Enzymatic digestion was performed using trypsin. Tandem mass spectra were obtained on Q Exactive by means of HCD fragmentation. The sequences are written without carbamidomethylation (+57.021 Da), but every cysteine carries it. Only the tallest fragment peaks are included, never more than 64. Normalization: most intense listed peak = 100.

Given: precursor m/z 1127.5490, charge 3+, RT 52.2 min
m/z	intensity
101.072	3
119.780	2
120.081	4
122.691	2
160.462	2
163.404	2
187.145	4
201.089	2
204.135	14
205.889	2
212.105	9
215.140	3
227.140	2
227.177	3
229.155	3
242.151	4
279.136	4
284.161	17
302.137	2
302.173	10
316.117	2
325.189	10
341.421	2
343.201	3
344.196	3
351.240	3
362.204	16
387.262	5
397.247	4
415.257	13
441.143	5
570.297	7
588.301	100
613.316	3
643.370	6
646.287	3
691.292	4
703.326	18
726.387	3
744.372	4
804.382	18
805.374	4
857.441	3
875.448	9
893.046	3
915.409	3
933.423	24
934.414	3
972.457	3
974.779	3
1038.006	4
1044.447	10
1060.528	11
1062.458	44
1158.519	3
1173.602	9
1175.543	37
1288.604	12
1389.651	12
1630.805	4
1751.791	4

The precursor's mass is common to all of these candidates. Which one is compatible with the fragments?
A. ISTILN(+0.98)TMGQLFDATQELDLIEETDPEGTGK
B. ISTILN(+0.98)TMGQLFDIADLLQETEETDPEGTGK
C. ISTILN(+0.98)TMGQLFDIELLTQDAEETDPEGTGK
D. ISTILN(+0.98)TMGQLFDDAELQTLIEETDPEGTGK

Option D: ISTILN(+0.98)TMGQLFDDAELQTLIEETDPEGTGK. Matching the b and y ions to the spectrum gives 15 for A, 13 for B, 13 for C and 17 for D.

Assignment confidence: 0.98
Annotated peaks: 204.14 y2, 362.20 y4, 588.30 y6, 703.33 y7, 804.38 y8, 933.42 y9, 1062.46 y10, 1175.54 y11, 1288.60 y12, 1389.65 y13, 1630.81 y15, 302.17 b3, 415.26 b4, 643.37 b6, 875.45 b8, 1060.53 b10, 1173.60 b11, 344.20 y4-H2O, 570.30 y6-H2O, 915.41 y9-H2O, 1044.45 y10-H2O, 1158.52 y11-NH3, 284.16 b3-H2O, 397.25 b4-H2O, 857.44 b8-H2O, 387.26 a4, 187.15 int(TI-CO), 201.09 int(AE), 215.14 int(TI), 227.18 int(IL), 242.15 int(QL), 316.12 int(DAE), 101.07 Q immonium, 120.08 F immonium